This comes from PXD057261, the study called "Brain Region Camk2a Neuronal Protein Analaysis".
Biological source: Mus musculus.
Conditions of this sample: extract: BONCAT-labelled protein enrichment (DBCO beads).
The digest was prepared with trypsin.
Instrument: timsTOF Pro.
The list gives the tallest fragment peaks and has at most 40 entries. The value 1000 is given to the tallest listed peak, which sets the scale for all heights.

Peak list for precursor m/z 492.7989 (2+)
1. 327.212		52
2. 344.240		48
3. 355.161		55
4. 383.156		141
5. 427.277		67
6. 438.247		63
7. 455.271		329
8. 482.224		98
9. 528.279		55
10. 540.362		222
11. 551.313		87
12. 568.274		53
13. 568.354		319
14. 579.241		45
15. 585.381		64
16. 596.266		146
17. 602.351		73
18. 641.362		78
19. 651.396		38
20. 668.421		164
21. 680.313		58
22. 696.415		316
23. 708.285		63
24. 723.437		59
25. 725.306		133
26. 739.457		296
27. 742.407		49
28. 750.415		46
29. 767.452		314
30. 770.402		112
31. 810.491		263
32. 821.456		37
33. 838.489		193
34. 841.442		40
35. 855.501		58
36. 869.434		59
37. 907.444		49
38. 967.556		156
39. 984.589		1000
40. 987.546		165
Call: RGLQIQAAK (high)
Modifications: none
Calculated monoisotopic mass: 983.5876 Da
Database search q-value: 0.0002
From protein: Actin-related protein 10 (Actr10, Q9QZB7)
Species: Mus musculus
Observed mass: 983.583 Da
Stretches of unproven order: R1-L3
Explained peaks: 327.21 is b3+; 455.27 is b4+; 568.35 is b5+; 696.42 is b6+; 767.45 is b7+; 838.49 is b8+; 641.36 is y6-NH3+; 438.25 is b4-NH3+; 821.46 is b8-NH3+; 427.28 is a4+; 540.36 is a5+; 668.42 is a6+; 739.46 is a7+; 810.49 is a8+; 984.59 is parent+